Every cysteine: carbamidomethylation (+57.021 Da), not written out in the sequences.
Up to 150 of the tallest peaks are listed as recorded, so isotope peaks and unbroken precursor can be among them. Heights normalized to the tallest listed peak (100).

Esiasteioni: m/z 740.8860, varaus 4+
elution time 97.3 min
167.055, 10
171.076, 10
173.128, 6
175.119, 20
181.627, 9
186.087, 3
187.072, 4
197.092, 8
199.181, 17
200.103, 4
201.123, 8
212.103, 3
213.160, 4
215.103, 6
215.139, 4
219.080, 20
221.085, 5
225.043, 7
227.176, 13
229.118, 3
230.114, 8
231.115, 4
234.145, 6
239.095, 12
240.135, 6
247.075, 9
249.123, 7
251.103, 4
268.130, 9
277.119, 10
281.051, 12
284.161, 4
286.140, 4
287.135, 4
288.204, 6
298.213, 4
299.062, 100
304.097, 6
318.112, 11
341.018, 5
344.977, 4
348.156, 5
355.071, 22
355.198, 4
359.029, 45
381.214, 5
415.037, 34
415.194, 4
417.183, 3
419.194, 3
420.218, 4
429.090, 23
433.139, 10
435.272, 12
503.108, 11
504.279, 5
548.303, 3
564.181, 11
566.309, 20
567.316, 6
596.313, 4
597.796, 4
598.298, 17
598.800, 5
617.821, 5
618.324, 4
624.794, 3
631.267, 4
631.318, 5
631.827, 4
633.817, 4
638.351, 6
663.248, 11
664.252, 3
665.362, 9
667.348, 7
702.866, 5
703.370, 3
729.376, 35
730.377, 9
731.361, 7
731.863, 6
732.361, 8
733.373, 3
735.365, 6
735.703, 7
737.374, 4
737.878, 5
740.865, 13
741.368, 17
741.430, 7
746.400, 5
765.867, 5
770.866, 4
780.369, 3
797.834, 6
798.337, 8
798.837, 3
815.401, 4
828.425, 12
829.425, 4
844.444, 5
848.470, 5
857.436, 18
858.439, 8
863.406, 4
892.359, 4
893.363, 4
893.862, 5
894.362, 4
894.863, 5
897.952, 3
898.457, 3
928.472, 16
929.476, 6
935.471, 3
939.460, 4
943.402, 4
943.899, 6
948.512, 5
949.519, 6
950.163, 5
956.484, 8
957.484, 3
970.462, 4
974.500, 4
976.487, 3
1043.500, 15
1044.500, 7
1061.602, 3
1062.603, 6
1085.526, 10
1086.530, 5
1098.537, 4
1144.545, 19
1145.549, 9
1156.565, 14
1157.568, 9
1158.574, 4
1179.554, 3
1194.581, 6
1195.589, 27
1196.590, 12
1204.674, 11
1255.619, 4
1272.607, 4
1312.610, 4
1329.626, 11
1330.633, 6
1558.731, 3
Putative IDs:
1. ILASALAQHNGDAAASLTVAEQYVNAFSK	0.90
Modifications: none
Formula: C130H206N36O43
Precursor mass error: +3.7 ppm
Share of listed intensity explained: 13%
Bonds covered: 12 of 28
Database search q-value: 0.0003
Precursor neutral mass: 2959.515 Da
Residues the ladder does not order: S4-D12, S16-V19, V24-A26, S28-K29
Identified fragments: 199.181 -> a2; 1156.565 -> y10; 227.176 -> b2; 828.425 -> y7; 1085.526 -> y9; 665.362 -> y6; 1157.568 -> y10 isotope; 956.484 -> y8; 667.348 -> b14++; 234.145 -> y2; 737.878 -> b16-H2O++ isotope; 381.214 -> y3; 1086.530 -> y9 isotope; 702.866 -> b15++; 844.444 -> b18-H2O++; 596.313 -> b12++; 939.460 -> y8-NH3; 737.374 -> b16-H2O++; 298.213 -> b3; 829.425 -> y7 isotope; 1158.574 -> y10 2nd isotope; 957.484 -> y8 isotope; 703.370 -> b15++ isotope
Likely also present: DMGEMVTQGQTDAQYMFLR, charge 3, m/z 741.00; its peaks: 175.119 -> y1; 247.075 -> b2; 288.204 -> y2; 304.097 -> b3; 433.139 -> b4; 435.272 -> y3; 564.181 -> b5; 566.309 -> y4; 663.248 -> b6; 729.376 -> y5; 857.436 -> y6; 892.359 -> b8; 928.472 -> y7; 1043.500 -> y8; 1144.545 -> y9; 1272.607 -> y10; 1329.626 -> y11; 1558.731 -> y13

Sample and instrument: Sampled organism(s): Cricetulus griseus. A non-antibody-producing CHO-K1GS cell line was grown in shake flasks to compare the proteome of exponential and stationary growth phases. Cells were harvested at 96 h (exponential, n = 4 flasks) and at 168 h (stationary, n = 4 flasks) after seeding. The sample: strain: CHO-K1GS (non-antibody producing); material: cell pellet; medium: CD FortiCHO with 4 mM L-glutamine; treatment: cycloheximide before harvest; dose: 100 µg/ml for 5 min; time: 96 h (exponential phase). Cleaved with trypsin. The spectra come from Orbitrap Eclipse, and fragmentation was by HCD.